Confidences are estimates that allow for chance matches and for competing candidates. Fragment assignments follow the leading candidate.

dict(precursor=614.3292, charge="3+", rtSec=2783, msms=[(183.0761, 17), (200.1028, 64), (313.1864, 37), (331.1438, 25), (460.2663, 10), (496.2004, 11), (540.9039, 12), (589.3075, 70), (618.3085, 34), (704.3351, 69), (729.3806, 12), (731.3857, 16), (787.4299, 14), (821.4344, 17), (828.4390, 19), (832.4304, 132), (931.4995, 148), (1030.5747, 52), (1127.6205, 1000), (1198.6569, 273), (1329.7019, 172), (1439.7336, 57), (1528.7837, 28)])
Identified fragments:
- y3 +WVR, 460.2663
- y4 +E, 589.3075
- y5 +D, 704.3351
- y6 +K, 832.4304
- y7 +V, 931.4995
- y8 +V, 1030.5747
- y9 +P, 1127.6205
- y10 +A, 1198.6569
- y11 +M, 1329.7019
- y12 2+ +Q, 729.3806
- y13 +A, 1528.7837
- y14 2+ +L, 821.4344
- b2 +AQ, 200.1028
- b3 +L, 313.1864
- y12-H2O, 1439.7336
- b2-NH3, 183.0761
- internal AQM, 331.1438
Call: AQLAQMAPVVKDEWVR (almost certain)
Chemical formula: C82H133N23O23S; Calculated monoisotopic mass: 1839.9665 Da; Share of listed intensity explained: 95%; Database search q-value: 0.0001; Protein: GPR1/FUN34/yaaH family protein (CHLRE_17g702900v5, A0A2K3CP17); Protein's organism: Chlamydomonas reinhardtii

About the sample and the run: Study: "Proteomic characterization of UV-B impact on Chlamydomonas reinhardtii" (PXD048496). The sample under study is from Chlamydomonas reinhardtii. The peptides result from digestion with trypsin. Mass spectrometer used: Q Exactive HF.